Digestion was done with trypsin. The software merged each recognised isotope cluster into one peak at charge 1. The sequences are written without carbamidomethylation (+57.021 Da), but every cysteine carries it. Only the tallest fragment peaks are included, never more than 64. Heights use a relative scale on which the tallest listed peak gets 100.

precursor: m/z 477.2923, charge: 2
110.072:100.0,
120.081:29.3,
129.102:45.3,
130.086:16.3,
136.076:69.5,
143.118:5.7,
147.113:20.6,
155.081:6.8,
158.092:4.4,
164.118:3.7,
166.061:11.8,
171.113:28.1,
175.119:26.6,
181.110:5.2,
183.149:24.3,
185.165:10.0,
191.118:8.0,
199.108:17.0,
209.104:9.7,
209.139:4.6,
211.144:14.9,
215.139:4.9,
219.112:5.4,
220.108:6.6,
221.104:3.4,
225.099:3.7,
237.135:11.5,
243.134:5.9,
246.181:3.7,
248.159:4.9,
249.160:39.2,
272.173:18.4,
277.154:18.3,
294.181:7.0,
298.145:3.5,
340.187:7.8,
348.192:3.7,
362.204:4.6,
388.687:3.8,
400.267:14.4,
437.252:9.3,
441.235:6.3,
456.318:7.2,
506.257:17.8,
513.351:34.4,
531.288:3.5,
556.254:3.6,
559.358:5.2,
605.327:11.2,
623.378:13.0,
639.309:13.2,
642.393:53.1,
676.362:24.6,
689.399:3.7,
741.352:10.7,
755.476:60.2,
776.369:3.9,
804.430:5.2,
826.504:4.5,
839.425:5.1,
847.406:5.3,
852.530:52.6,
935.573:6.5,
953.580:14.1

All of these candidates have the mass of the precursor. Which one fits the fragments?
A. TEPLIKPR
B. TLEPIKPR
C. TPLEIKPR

C, sequence TPLEIKPR.

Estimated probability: 99%
Assignments:
158.092  y1-NH3
171.113  a2
175.119  y1
199.108  b2
272.173  y2
294.181  b3-H2O
340.187  PLE internal
400.267  y3
441.235  b4
513.351  y4
642.393  y5
755.476  y6
852.530  y7
953.580  p